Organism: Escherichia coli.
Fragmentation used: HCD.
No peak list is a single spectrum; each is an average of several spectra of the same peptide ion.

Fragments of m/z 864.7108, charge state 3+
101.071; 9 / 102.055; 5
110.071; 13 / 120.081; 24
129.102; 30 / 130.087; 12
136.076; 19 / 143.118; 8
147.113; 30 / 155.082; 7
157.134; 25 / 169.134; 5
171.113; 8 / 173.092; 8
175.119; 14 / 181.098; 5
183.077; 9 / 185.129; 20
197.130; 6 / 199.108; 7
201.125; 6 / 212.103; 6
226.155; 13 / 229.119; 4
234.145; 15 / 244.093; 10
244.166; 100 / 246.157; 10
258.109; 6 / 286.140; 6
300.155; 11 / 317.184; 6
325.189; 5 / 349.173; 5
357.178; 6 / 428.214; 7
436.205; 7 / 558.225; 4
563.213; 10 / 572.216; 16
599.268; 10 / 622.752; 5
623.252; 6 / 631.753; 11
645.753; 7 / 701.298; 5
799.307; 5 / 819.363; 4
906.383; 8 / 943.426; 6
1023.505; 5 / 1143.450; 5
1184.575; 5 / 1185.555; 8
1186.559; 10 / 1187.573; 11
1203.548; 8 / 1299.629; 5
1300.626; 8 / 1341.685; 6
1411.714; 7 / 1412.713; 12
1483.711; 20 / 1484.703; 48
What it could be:
1) EAGIQFDESQFVPTVSGYYSDSK with a potassium ion in place of a proton (+37.956 Da) (unlocalised) (prob. 0.99)
Protein match: sn-glycerol-3-phosphate-binding periplasmic protein UgpB (ugpB, P0AG80); Position in protein: 110-132; Organism: Escherichia coli
Explained peaks:
mz,ion
147.113,y1
234.145,y2
349.173,y3
436.205,y4
599.268,y5
819.363,y7
906.383,y8
1203.548,y11
258.109,b3
799.307,b7
1143.450,b10
129.102,y1-H2O
130.087,y1-NH3
1185.555,y11-H2O
183.077,b2-H2O
102.055,a1
173.092,a2
101.071,imm. Q
120.081,imm. F
136.076,imm. Y
1186.559,y11-H2O 13C
1187.573,y11-H2O 13C2